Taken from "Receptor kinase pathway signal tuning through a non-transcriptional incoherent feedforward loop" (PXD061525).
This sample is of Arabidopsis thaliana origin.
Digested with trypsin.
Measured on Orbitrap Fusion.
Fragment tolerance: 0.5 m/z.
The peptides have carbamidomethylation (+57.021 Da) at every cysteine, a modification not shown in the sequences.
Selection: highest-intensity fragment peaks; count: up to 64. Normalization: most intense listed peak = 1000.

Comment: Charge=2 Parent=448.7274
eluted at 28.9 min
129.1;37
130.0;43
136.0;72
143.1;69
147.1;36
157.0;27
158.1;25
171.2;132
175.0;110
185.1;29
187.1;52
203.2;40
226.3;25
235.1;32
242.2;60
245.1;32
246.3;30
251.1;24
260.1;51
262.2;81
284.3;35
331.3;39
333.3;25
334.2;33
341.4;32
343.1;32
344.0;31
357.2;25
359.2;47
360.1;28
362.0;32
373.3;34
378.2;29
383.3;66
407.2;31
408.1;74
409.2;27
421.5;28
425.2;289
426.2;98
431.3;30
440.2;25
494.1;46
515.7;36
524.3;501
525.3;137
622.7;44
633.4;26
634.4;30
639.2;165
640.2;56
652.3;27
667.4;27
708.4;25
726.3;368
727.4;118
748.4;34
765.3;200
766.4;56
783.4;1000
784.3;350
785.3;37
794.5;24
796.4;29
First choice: LGSDVYSR [secure, 99%]
Chemical formula: C38H61N11O14; Calculated monoisotopic mass: 895.4399 Da; Precursor mass error: +0.3 ppm; Bond coverage: 7 of 7; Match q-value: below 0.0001; Neutral mass: 895.440 Da
Peaks accounted for: [(175.0, "y1"), (262.2, "y2"), (425.2, "y3"), (524.3, "y4"), (639.2, "y5"), (726.3, "y6"), (783.4, "y7"), (171.2, "b2"), (373.3, "b4"), (245.1, "y2-17"), (407.2, "y3-18"), (708.4, "y6-18"), (765.3, "y7-18"), (143.1, "a2"), (426.2, "y3+i"), (525.3, "y4+i"), (640.2, "y5+i"), (727.4, "y6+i"), (784.3, "y7+i")]